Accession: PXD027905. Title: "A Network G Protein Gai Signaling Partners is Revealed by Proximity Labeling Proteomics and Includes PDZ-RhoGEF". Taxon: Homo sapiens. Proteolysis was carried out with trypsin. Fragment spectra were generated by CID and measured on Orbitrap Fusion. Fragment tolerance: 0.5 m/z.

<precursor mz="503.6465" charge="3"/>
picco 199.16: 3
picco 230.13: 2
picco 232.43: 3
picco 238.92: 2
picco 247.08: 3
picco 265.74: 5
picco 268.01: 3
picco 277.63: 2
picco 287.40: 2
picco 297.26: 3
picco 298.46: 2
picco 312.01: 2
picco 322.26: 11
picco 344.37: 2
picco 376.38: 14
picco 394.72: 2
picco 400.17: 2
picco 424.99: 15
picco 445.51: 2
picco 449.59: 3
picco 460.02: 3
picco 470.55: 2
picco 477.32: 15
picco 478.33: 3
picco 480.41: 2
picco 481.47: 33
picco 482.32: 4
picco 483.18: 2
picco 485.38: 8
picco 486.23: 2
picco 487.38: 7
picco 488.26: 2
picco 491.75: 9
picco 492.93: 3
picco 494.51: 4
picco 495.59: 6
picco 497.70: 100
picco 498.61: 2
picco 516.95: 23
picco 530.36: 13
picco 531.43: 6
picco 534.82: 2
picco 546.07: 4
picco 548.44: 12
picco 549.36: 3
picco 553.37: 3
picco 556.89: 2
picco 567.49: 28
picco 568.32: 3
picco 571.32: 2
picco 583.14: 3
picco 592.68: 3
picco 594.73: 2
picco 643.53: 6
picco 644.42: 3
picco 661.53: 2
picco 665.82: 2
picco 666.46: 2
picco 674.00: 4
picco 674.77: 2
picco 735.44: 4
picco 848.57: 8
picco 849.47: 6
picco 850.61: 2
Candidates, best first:
1) (+229.16)-ATFWLLATK(+229.16) - secure, 99%
Modified residues: a TMT 6/10/11-plex tag on the N-terminus and a TMT 6/10/11-plex tag on K9; Calculated mass: 1507.9168 Da; Explained intensity: 56%; Source protein: S-adenosylmethionine-dependent nucleotide dehydratase RSAD2 (RSAD2, Q8WXG1); Position in protein: 37-45; Residues the ladder does not order: A1-W4
Assigned peaks: y4-18^2 322.26 | y1 376.38 | b5^2 424.99 | y2 477.32 | y2+i 478.33 | parent-18^3 497.70 | b7^2 516.95 | y3-18 530.36 | y3 548.44 | b8^2 567.49 | y4 661.53 | b4 735.44 | b5 848.57